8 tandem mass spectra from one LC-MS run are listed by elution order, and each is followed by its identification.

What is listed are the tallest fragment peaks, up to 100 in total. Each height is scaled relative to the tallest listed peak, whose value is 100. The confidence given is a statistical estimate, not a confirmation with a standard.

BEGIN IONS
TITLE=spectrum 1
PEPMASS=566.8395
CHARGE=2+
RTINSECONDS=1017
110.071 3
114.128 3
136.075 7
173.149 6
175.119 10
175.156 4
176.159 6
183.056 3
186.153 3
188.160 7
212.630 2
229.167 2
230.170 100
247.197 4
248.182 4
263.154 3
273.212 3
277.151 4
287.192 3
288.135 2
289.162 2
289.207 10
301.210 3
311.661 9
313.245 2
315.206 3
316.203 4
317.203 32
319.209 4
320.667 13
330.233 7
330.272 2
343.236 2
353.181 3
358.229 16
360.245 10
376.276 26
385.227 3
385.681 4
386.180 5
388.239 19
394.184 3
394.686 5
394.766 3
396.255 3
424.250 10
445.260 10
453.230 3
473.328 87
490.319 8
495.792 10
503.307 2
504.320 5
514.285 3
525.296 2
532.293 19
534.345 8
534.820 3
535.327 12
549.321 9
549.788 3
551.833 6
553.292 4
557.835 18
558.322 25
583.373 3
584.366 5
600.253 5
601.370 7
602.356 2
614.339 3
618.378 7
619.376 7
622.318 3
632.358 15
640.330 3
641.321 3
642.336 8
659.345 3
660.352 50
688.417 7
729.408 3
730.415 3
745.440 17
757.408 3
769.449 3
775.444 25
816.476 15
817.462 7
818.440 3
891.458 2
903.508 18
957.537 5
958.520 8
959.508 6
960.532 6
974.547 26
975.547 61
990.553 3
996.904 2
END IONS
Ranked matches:
* (tmt)-SAGSQPK(tmt) (99%)
Cleavages seen: 6 of 6 | Protein: Mortality factor 4-like protein 2 (Morf4l2, Q9R0Q4) | Protein's organism: Mus musculus | Neutral mass: 1131.664 Da | Order taken from the database: none
Ions assigned: 230.170 whole tag, 289.207 a1+, 317.203 b1+, 360.245 a2+, 376.276 y1+, 388.239 b2+, 445.260 b3+, 473.328 y2+, 514.285 b4-H2O+, 532.293 b4+, 557.835 parent-H2O++, 558.322 parent-NH3++, 583.373 y3-H2O+, 584.366 y3-NH3+, 632.358 a5+, 642.336 b5-H2O+, 660.352 b5+, 688.417 y4+, 729.408 a6+, 745.440 y5+, 757.408 b6+, 816.476 y6+

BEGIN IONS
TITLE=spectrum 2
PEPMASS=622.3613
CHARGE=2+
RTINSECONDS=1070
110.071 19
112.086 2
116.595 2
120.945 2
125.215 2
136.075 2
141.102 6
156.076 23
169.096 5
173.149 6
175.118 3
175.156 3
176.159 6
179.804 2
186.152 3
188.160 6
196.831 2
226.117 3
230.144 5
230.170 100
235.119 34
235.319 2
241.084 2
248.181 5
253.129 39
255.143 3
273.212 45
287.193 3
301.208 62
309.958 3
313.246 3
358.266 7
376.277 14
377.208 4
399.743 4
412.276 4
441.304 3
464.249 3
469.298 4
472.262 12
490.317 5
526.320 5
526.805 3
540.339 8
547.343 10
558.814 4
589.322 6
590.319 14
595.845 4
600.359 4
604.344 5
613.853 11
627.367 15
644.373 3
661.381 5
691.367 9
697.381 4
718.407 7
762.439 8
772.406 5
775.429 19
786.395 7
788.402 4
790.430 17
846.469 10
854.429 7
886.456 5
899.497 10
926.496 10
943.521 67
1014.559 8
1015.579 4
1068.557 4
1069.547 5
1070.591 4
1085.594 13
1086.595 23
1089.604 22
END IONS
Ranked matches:
* (tmt)-APAGGNGNK(tmt) (99%)
Cleavages seen: 8 of 8 | Neutral mass: 1242.708 Da | Order taken from the database: none
Ions assigned: 226.117 int PAG, 230.170 whole tag, 273.212 a1+, 301.208 b1+, 358.266 y1-H2O+, 376.277 y1+, 441.304 a3+, 469.298 b3+, 472.262 y8++, 490.317 y2+, 526.320 b4+, 547.343 y3+, 613.853 parent-NH3++, 661.381 y4+, 697.381 b6+, 718.407 y5+, 775.429 y6+, 846.469 y7+, 926.496 y8-NH3+, 943.521 y8+

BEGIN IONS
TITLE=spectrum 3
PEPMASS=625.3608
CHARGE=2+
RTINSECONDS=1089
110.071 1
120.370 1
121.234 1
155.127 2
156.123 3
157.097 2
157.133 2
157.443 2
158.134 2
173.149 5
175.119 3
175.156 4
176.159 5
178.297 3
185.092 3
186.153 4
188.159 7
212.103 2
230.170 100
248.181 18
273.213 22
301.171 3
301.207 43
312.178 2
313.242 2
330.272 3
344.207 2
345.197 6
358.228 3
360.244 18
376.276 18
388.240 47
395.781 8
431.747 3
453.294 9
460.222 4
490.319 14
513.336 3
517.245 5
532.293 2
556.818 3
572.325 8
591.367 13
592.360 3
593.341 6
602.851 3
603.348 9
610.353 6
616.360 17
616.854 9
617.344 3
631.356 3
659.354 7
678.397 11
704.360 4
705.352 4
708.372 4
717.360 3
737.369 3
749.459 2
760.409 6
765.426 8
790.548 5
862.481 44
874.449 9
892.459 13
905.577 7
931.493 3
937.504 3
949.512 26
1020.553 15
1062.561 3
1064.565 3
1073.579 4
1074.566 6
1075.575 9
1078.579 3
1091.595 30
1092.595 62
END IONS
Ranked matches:
* (tmt)-ASPSSTNK(tmt) (99%)
Cleavages seen: 7 of 7 | Neutral mass: 1248.707 Da | Order taken from the database: none
Ions assigned: 157.097 int SP-CO, 185.092 int SP, 230.170 whole tag, 273.213 a1+, 301.207 b1+, 360.244 a2+, 376.276 y1+, 388.240 b2+, 431.747 y6++, 490.319 y2+, 572.325 b4+, 591.367 y3+, 616.360 parent-H2O++, 616.854 parent-NH3++, 659.354 b5+, 678.397 y4+, 760.409 b6+, 765.426 y5+, 862.481 y6+, 874.449 b7+, 931.493 y7-H2O+, 949.512 y7+

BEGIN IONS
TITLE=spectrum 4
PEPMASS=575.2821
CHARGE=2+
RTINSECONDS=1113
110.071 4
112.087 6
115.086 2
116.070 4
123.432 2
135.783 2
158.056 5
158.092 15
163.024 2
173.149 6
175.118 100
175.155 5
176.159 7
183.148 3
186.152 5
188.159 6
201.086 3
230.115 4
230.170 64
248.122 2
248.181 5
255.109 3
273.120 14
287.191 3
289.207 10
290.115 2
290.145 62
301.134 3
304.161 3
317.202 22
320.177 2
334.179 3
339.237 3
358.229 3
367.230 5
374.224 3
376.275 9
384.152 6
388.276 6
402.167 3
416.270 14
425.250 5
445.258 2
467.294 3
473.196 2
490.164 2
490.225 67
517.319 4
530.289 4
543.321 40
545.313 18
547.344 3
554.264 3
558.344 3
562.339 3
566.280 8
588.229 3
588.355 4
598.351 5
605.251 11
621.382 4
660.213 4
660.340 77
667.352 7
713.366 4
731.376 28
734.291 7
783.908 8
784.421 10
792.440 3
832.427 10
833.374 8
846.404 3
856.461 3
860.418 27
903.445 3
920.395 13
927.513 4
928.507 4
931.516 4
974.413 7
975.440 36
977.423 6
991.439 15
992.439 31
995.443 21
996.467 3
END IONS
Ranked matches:
* (tmt)-SVEDAEDR (99%)
Cleavages seen: 7 of 7 | Protein: Signal peptide peptidase-like 2A (Sppl2a, Q9JJF9) | Protein's organism: Mus musculus | Neutral mass: 1148.550 Da | Order taken from the database: none
Ions assigned: 112.087 immonium R-NH3, 158.092 y1-NH3+, 175.118 y1+, 201.086 int AE, 230.170 whole tag, 273.120 y2-NH3+, 289.207 a1+, 290.145 y2+, 317.202 b1+, 388.276 a2+, 416.270 b2+, 473.196 y4-NH3+, 490.225 y4+, 517.319 a3+, 545.313 b3+, 566.280 parent-H2O++, 588.229 y5-NH3+, 605.251 y5+, 660.340 b4+, 713.366 b5-H2O+, 731.376 b5+, 734.291 y6+, 832.427 a6+, 860.418 b6+, 975.440 b7+

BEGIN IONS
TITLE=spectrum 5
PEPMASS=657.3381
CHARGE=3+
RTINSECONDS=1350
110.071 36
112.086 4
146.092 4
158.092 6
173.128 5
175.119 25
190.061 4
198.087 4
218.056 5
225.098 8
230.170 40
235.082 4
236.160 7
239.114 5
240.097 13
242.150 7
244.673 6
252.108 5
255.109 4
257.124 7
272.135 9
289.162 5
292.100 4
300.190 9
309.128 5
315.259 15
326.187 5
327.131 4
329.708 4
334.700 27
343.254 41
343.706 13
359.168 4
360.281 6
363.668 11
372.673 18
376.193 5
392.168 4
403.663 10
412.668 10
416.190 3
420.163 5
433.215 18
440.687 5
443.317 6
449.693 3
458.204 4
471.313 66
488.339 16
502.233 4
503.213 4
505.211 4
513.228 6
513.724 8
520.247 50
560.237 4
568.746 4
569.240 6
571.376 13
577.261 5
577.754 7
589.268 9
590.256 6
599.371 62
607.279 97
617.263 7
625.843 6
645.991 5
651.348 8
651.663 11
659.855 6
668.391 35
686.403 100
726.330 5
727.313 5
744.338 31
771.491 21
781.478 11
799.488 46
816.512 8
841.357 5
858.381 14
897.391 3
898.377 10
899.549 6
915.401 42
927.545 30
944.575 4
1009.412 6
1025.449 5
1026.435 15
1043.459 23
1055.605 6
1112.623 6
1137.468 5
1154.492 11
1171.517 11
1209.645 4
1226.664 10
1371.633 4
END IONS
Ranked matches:
* (tmt)-LQQSLQQGNHSSGSNR (99%)
Cleavages seen: 15 of 15 | Protein: Myb-binding protein 1A (Mybbp1a, Q7TPV4) | Protein's organism: Mus musculus | Neutral mass: 1968.992 Da | Order taken from the database: none
Ions assigned: 110.071 immonium H, 112.086 immonium R-NH3, 158.092 y1-NH3+, 175.119 y1+, 225.098 int HS, 230.170 whole tag, 242.150 int LQ, 252.108 int NH, 257.124 int QQ, 272.135 y2-NH3+, 289.162 y2+, 309.128 int GNH, 315.259 a1+, 343.254 b1+, 359.168 y3-NH3+, 363.668 y7-H2O++, 372.673 y7++, 376.193 y3+, 416.190 y4-NH3+, 433.215 y4+, 443.317 a2+, 449.693 y9-NH3++, 458.204 y9++, 471.313 b2+, 502.233 y5-H2O+, 513.228 y10-H2O++, 513.724 y10-NH3++, 520.247 y5+, 571.376 a3+, 577.261 y11-H2O++, 577.754 y11-NH3++, 589.268 y6-H2O+, 590.256 y6-NH3+, 599.371 b3+, 607.279 y6+, 651.663 parent-NH3+++, 668.391 b4-H2O+, 686.403 b4+, 726.330 y7-H2O+, 727.313 y7-NH3+, 744.338 y7+, 771.491 a5+, 781.478 b5-H2O+, 799.488 b5+, 841.357 y8-NH3+, 858.381 y8+, 897.391 y9-H2O+, 898.377 y9-NH3+, 899.549 a6+, 915.401 y9+, 927.545 b6+, 1025.449 y10-H2O+, 1026.435 y10-NH3+, 1043.459 y10+, 1055.605 b7+, 1112.623 b8+, 1154.492 y11-NH3+, 1171.517 y11+, 1209.645 b9-NH3+, 1226.664 b9+, 1371.633 y13+

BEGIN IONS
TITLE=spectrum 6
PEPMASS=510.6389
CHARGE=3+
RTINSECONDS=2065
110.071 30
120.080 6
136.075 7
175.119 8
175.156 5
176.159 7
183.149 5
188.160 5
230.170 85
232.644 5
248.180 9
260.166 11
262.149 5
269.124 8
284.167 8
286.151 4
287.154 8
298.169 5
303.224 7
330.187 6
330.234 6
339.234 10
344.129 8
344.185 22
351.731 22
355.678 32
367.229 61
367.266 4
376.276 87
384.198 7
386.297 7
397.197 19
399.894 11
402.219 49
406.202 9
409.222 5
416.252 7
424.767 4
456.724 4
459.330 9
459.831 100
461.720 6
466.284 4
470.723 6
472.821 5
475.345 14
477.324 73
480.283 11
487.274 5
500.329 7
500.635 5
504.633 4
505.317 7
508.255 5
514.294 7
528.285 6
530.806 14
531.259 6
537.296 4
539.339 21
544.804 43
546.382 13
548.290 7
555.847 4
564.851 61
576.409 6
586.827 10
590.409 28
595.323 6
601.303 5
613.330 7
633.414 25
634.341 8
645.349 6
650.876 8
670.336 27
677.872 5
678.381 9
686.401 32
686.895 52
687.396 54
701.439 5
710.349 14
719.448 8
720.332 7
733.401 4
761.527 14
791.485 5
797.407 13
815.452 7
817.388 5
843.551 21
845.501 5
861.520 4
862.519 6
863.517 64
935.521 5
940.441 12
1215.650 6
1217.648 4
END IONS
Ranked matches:
* (tmt)-GDERPLSAVK(tmt) (99%)
Cleavages seen: 7 of 9 | Protein: Bromodomain-containing protein 8 (Brd8, Q8R3B7) | Protein's organism: Mus musculus | Neutral mass: 1528.895 Da | Order taken from the database: G1-D2, P5-L6
Ions assigned: 230.170 whole tag, 344.185 b4++, 376.276 y1+, 384.198 b5-NH3++, 402.219 b2+, 475.345 y2+, 500.329 y7++, 504.633 parent-H2O+++, 528.285 b8++, 531.259 b3+, 546.382 y3+, 555.847 y8-H2O++, 564.851 y8++, 633.414 y4+, 670.336 b4-NH3+, 843.551 y6+
Probable co-eluting peptide: (tmt)-HPMDTEITK(tmt), 3+, precursor 510.62. Ions: 477.324 y2+, 590.409 y3+, 595.323 b3+, 710.349 b4+, 719.448 y4+, 935.521 y6+, 940.441 b6+

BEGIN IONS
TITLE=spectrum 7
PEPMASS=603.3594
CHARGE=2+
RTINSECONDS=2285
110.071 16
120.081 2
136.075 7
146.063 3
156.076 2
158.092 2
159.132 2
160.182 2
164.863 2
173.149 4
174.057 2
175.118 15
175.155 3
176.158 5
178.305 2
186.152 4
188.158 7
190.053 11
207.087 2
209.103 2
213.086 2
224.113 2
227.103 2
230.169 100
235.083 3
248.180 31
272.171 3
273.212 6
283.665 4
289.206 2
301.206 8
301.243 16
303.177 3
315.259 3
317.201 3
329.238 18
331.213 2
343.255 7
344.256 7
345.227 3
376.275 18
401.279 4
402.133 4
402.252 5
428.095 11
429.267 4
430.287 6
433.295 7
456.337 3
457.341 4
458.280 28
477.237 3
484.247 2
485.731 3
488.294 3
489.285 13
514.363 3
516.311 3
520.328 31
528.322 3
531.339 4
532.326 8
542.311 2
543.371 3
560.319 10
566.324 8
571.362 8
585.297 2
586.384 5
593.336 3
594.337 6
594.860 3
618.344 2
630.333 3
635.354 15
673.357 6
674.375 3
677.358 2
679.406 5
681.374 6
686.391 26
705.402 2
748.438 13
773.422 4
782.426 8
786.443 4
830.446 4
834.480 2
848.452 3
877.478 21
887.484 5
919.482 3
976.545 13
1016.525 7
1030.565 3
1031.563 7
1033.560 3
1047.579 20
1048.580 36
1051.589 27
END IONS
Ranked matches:
* (tmt)-VEIDSGK(tmt) (99%)
Cleavages seen: 6 of 6 | Neutral mass: 1204.704 Da | Order taken from the database: none
Ions assigned: 230.169 whole tag, 301.243 a1+, 329.238 b1+, 376.275 y1+, 430.287 a2+, 433.295 y2+, 458.280 b2+, 520.328 y3+, 543.371 a3+, 571.362 b3+, 635.354 y4+, 686.391 b4+, 748.438 y5+, 773.422 b5+, 830.446 b6+, 877.478 y6+

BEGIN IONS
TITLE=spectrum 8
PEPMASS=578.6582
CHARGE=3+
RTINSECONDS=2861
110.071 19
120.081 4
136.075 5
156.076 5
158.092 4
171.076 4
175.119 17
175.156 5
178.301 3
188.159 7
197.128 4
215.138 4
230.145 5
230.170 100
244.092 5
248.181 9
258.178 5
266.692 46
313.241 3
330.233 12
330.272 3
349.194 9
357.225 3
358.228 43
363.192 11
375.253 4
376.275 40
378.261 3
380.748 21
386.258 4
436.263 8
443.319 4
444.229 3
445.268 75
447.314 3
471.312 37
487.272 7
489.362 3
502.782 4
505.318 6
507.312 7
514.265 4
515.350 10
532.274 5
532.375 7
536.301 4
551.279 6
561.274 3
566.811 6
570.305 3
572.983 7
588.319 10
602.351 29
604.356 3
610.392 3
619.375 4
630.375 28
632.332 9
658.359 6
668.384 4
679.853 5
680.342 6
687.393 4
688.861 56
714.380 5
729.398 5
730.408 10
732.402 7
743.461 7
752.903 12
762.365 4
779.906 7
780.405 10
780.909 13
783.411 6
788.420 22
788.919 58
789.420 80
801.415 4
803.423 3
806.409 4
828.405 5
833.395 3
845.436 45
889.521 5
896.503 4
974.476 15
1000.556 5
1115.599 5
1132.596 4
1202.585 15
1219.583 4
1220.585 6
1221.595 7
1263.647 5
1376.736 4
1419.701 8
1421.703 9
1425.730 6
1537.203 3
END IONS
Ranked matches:
* (tmt)-QLMQDELDRK(tmt) (99%)
Cleavages seen: 8 of 9 | Protein: Unconventional myosin-Va (Myo5a, Q99104) | Protein's organism: Mus musculus | Neutral mass: 1732.953 Da | Order taken from the database: L7-D8
Ions assigned: 230.170 whole tag, 244.092 int QD, 258.178 y2-NH3++, 266.692 y2++, 330.233 a1+, 358.228 b1+, 376.275 y1+, 380.748 y4++, 436.263 y5-H2O++, 443.319 a2+, 445.268 y5++, 471.312 b2+, 502.782 y6++, 515.350 y2-NH3+, 532.375 y2+, 566.811 y7++, 572.983 parent-NH3+++, 602.351 b3+, 630.375 y3-NH3+, 632.332 y8++, 679.853 b9++, 688.861 y9++, 730.408 b4+, 743.461 y4-NH3+, 828.405 b5-NH3+, 845.436 b5+, 889.521 y5+, 974.476 b6+, 1115.599 y7-NH3+, 1132.596 y7+, 1202.585 b8+, 1263.647 y8+, 1376.736 y9+

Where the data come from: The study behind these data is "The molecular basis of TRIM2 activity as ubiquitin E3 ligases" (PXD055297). The study covers Homo sapiens and Mus musculus. Conditions of this sample: method: TMT isobaric labelling, high pH reversed-phase fractionation, nanoLC-MS/MS DDA; fraction: fraction 10. The protease here was trypsin. The spectra were recorded with HCD fragmentation.